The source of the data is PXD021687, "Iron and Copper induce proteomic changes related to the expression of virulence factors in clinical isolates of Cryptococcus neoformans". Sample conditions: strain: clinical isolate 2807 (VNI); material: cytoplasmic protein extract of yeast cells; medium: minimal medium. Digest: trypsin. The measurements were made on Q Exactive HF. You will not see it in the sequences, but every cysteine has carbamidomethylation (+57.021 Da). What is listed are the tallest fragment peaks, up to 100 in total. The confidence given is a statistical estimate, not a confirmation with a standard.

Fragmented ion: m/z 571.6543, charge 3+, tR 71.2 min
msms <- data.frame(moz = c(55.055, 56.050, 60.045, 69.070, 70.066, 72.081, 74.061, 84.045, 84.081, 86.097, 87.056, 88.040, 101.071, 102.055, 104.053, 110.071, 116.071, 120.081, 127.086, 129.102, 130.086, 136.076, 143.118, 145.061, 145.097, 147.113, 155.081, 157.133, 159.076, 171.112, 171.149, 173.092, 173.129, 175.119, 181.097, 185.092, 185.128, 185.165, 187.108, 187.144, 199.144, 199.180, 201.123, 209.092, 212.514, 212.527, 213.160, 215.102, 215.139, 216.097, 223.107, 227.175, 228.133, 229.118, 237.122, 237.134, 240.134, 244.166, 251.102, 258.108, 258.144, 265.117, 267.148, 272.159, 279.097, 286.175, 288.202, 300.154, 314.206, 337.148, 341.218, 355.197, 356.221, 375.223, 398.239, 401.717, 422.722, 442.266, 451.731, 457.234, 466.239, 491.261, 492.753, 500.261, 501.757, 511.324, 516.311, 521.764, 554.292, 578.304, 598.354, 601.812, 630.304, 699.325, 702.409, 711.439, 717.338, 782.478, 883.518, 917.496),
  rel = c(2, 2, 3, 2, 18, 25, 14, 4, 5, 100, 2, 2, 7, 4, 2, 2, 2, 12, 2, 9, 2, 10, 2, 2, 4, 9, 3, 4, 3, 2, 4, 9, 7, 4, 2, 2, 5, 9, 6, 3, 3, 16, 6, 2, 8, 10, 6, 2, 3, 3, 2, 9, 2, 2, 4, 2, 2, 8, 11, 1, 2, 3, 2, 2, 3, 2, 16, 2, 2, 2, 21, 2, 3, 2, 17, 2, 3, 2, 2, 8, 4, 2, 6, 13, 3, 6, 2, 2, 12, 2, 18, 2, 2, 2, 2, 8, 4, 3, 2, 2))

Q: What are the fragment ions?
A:
| m/z | ion |
|---|---|
| 147.113 | y1 |
| 74.061 | y1²⁺ |
| 244.166 | y2 |
| 341.218 | y3 |
| 171.112 | y3²⁺ |
| 398.239 | y4 |
| 511.324 | y5 |
| 598.354 | y6 |
| 711.439 | y7 |
| 356.221 | y7²⁺ |
| 782.478 | y8 |
| 883.518 | y9 |
| 442.266 | y9²⁺ |
| 145.061 | b2 |
| 630.304 | b6 |
| 717.338 | b7 |
| 466.239 | b9²⁺ |
| 501.757 | b10²⁺ |
| 601.812 | b12²⁺ |
| 129.102 | y1-H2O |
| 130.086 | y1-NH3 |
| 699.325 | b7-H2O |
| 457.234 | b9-H2O²⁺ |
| 492.753 | b10-H2O²⁺ |
| 60.045 | a1 |
| 127.086 | internal GP-CO |
| 145.097 | internal TA-CO |
| 155.081 | internal GP |
| 157.133 | internal AL-CO |
| 173.092 | internal TA |
| 173.129 | internal SI-CO |
| 185.128 | internal AL |
| 187.144 | internal IT-CO |
| 201.123 | internal SI |
| 215.139 | internal IT |
| 229.118 | internal VE |
| 240.134 | internal EK-H2O |
| 258.144 | internal EK |
| 272.159 | internal ALS |
| 286.175 | internal ITA |
| 314.206 | internal LSI |
| 355.197 | internal SIGP |
| 70.066 | imm. P |
| 72.081 | imm. V |
| 84.045 | imm. E-H2O |
| 84.081 | imm. K-NH3 |
| 86.097 | imm. L/I |
| 102.055 | imm. E |

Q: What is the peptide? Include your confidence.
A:
  SGEKVESITALSIGPPK, almost certain